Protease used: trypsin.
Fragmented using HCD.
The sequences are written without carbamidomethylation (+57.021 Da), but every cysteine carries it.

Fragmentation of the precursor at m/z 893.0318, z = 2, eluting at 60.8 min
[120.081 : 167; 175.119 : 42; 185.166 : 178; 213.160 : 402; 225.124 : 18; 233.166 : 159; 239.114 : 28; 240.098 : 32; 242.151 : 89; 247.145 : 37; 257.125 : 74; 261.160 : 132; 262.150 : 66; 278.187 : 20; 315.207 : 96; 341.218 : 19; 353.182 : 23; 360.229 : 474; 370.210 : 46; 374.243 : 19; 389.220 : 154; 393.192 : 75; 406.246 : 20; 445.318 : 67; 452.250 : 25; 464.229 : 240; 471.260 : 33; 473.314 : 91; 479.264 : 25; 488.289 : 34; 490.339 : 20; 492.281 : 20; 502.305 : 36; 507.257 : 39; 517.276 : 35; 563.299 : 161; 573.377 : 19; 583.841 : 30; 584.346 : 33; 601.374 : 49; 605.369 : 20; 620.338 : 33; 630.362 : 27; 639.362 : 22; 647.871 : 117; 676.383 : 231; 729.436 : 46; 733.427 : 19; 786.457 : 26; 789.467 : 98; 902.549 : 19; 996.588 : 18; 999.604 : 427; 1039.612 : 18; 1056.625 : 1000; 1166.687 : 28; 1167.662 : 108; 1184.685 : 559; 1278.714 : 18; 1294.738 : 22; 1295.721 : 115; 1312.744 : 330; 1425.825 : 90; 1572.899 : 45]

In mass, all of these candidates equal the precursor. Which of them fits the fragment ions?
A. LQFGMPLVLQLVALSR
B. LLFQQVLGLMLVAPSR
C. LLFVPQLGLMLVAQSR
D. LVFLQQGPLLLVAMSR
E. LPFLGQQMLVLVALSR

The answer is D.

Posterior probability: 0.99
Fragment ions: {"1056.63": "y10", "1184.69": "y11", "360.23": "b3", "999.60": "y9", "213.16": "b2", "1312.74": "y12", "464.23": "y4", "676.38": "y6", "185.17": "a2", "120.08": "imm. F", "563.30": "y5", "233.17": "FL-CO internal", "389.22": "FLQ internal", "261.16": "FL internal", "647.87": "y12-H2O(2+)", "1295.72": "y12-NH3", "1167.66": "y11-NH3", "789.47": "y7", "473.31": "b4", "1425.83": "y13", "242.15": "LQ internal", "393.19": "y3", "257.13": "QQ internal", "445.32": "a4", "262.15": "y2", "601.37": "b5", "370.21": "LQQ internal", "729.44": "b6", "1572.90": "y14", "175.12": "y1", "247.15": "VF internal", "517.28": "FLQQ internal", "488.29": "VFLQ internal", "584.35": "b5-NH3", "583.84": "y11-H2O(2+)", "786.46": "b7", "1294.74": "y12-H2O", "573.38": "a5", "902.55": "y8", "996.59": "b9"}